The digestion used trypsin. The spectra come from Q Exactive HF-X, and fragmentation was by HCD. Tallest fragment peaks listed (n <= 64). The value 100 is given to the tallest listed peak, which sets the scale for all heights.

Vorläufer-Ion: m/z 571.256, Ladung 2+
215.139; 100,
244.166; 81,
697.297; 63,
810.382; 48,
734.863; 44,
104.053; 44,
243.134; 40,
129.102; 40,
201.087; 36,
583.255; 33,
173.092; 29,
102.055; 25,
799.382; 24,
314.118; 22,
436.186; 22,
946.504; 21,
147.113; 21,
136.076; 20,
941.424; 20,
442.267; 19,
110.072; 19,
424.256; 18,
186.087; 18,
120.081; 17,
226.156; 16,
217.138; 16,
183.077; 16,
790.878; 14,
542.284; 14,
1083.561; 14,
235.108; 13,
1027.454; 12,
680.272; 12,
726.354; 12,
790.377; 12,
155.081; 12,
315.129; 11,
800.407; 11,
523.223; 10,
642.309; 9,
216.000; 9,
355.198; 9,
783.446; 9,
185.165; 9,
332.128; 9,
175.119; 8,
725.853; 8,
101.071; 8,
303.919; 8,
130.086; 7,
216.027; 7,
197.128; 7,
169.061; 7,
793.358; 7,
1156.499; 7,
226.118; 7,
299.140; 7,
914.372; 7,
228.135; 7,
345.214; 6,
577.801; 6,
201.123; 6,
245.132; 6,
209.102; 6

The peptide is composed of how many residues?
It has 9 residues.

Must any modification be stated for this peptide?
Yes. Mods: carbamidomethylation on C7.

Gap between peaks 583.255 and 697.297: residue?
The spacing comes out at 114.042. That corresponds to asparagine (N), residue mass 114.043.

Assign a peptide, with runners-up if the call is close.
EAMLNFC[Carbamidomethyl]EK
How sure: 0.99

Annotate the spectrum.
102.06: a1 | 104.05: imm M | 120.08: imm F | 129.10: y1-H2O | 130.09: y1-NH3 | 147.11: y1 | 173.09: a2 | 183.08: b2-H2O | 201.09: b2 | 314.12: b3-H2O | 332.13: b3 | 436.19: y3 | 583.26: y4 | 680.27: y5-NH3 | 697.30: y5 | 793.36: y6-NH3 | 810.38: y6 | 941.42: y7

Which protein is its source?
Leiomodin-1 (Lmod1, Q8BVA4), residues 66 to 74.

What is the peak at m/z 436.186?
At m/z 436.186: y3, corresponding to the last 3 residues (CEK), charge 1+.

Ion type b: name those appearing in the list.
b2 and b3.